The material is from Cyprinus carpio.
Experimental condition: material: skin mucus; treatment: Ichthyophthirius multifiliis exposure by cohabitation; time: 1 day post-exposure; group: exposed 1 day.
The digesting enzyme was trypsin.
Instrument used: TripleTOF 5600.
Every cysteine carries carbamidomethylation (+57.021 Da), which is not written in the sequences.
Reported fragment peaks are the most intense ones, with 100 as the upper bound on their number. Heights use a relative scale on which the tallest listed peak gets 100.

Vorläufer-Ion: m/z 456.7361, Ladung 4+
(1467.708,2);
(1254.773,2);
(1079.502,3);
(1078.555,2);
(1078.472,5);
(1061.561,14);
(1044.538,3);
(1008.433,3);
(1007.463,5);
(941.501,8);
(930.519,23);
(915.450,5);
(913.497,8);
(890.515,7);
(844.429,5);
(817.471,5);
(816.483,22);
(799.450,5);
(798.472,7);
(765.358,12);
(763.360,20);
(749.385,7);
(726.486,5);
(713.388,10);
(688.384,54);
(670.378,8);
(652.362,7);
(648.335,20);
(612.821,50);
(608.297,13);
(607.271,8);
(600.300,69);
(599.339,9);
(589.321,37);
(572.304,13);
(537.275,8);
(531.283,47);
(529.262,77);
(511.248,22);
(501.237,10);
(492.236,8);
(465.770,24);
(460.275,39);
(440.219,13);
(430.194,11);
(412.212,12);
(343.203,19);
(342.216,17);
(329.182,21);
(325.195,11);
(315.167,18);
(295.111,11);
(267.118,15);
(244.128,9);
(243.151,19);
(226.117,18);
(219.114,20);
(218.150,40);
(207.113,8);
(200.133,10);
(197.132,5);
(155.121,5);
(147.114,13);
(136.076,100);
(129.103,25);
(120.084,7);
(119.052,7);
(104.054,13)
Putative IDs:
1) KDVDAAYMNKVELEAK (confidence 0.99)
PTMs: none | Error: +1.0 ppm | Intensity explained: 75% | Backbone bonds with an ion: 12 of 15 | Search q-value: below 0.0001 | Observed mass: 1822.915 Da | Residues whose order the peaks leave open: K1-D2, D4-A5, L13-E14
Peak labels:
M immonium: 104.054
y1-H2O: 129.103
Y immonium: 136.076
y1: 147.114
y2: 218.150
b2-H2O: 226.117
b2: 244.128
internal-YM-CO: 267.118
internal-YM: 295.111
y3-H2O: 329.182
b3: 343.203
b4-H2O: 440.219
y4: 460.275
y8 2+: 465.770
b5-H2O: 511.248
b5: 529.262
y9 2+: 531.283
a6: 572.304
y5: 589.321
b6: 600.300
y10 2+: 612.821
y11 2+: 648.335
y6-H2O: 670.378
y6: 688.384
b7: 763.360
y7-H2O: 798.472
y7-NH3: 799.450
y7: 816.483
y8-NH3: 913.497
y8: 930.519
b9: 1008.433
y9-NH3: 1044.538
y9: 1061.561